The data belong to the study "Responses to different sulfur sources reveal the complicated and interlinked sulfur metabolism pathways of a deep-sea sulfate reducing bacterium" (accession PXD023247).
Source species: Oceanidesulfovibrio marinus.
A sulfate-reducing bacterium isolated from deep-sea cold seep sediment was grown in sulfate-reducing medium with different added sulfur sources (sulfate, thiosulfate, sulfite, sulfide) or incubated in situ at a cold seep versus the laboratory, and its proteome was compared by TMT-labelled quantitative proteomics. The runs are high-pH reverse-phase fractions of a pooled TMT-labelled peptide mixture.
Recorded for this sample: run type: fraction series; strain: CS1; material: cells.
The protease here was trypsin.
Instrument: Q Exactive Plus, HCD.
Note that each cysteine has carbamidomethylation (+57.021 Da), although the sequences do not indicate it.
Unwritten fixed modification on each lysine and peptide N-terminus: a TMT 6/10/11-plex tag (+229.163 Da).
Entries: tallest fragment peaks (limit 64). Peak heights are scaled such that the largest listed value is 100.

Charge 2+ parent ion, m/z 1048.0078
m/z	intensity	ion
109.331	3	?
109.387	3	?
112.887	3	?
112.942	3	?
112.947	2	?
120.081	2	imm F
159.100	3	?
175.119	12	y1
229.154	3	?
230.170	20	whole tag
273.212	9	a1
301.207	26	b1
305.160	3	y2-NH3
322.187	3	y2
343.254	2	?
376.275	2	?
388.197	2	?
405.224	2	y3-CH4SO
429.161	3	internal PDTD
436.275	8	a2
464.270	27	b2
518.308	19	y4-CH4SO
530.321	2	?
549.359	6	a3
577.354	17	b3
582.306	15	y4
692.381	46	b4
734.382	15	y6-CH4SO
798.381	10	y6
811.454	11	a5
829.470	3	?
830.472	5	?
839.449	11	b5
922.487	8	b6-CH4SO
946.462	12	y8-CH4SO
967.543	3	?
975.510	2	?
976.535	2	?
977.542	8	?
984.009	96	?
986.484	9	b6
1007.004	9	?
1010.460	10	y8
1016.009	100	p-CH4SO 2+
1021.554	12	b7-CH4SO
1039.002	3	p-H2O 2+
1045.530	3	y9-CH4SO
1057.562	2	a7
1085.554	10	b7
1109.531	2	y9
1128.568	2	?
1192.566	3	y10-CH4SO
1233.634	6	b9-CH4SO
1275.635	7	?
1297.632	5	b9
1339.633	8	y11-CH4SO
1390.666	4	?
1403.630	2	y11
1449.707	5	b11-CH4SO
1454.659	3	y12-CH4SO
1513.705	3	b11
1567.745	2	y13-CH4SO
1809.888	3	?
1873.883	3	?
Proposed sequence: AYIDFM[Oxidation]VPDTDLM[Oxidation]FR - secure
Calculated monoisotopic mass: 2094.0005 Da | Precursor error: +0.3 ppm | Intensity explained: 73% | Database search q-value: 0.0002 | Protein match: Outer membrane homotrimeric porin (DQK91_00960, A0A6P1ZL49)